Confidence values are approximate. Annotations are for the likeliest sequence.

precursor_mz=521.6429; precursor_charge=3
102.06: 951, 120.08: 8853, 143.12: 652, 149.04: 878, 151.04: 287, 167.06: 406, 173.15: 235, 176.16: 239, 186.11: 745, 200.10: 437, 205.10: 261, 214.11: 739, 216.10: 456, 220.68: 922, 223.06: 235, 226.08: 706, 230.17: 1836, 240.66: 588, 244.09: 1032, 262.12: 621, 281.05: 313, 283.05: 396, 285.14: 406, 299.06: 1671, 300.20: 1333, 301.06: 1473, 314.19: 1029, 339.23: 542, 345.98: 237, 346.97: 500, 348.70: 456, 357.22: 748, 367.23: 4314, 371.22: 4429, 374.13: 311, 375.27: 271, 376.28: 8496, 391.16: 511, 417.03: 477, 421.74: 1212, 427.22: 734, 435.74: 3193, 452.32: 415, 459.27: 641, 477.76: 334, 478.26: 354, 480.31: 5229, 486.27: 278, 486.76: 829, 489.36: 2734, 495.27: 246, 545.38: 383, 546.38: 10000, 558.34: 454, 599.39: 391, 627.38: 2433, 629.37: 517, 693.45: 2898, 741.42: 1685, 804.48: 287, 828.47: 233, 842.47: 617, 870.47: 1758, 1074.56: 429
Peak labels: 376.28 (y1 +K[+229.1629]), 489.36 (y2 +I), 546.38 (y3 +G), 693.45 (y4 +F), 367.23 (b1 +[+229.1629]-H), 480.31 (b2 +L), 240.66 (b2²⁺), 627.38 (b3 +F), 314.19 (b3²⁺), 741.42 (b4 +N), 371.22 (b4²⁺), 870.47 (b5 +E), 435.74 (b5²⁺), 1074.56 (b7 +FG), 804.48 (y5-H2O), 427.22 (b5-NH3²⁺), 339.23 (a1), 452.32 (a2), 599.39 (a3), 842.47 (a5), 205.10 (int FG), 216.10 (int NE-CO), 226.08 (int NE-H2O), 244.09 (int NE), 262.12 (int FN), 391.16 (int FNE), 102.06 (imm(E)), 120.08 (imm(F)), 230.17 (tag ion)
Peptide: [+229.1629]-HLFNEFGIK[+229.1629] (secure)
Precursor mass error: +3.0 ppm; Matched intensity: 77%; Neutral mass: 1561.907 Da

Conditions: The origin of the sample is Oceanidesulfovibrio marinus. Experimental condition: run type: fraction series; strain: CS1; material: cells. Protein digestion was performed with trypsin. Acquisition: HCD on Q Exactive Plus.